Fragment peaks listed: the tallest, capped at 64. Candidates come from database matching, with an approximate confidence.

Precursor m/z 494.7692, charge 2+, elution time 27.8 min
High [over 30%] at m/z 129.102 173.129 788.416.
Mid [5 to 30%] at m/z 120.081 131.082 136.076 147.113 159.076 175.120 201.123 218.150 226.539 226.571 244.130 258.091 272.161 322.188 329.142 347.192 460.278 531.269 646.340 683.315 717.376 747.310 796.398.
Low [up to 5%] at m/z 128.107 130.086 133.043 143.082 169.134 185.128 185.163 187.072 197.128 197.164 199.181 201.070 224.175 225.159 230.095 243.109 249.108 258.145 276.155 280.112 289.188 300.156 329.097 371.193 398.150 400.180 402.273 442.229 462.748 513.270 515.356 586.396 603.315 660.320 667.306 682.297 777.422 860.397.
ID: SIAAGEIAEK
Match confidence: moderate
Lower-ranked matches: SLAAGEIAEK (very weak)
Interpreted peaks (first sequence): 173.129 (a_2), 788.416 (y_8), 129.102 (y_1-H2O), 201.123 (b_2), 717.376 (y_7), 646.340 (y_6), 147.113 (y_1), 347.192 (y_3), 460.278 (y_4), 272.161 (b_3), 159.076 (internal-GE-CO), 130.086 (y_1-NH3), 143.082 (internal-AA), 276.155 (y_2), 187.072 (internal-GE), 300.156 (internal-GEI), 371.193 (internal-AGEI), 258.145 (y_2-H2O), 185.128 (internal-IA)

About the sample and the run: Sample: Fervidobacterium changbaicum. Recorded for this sample: strain: CBS-1; genome: CP026721. Protease: trypsin. For these measurements the instrument was Orbitrap Exploris 480.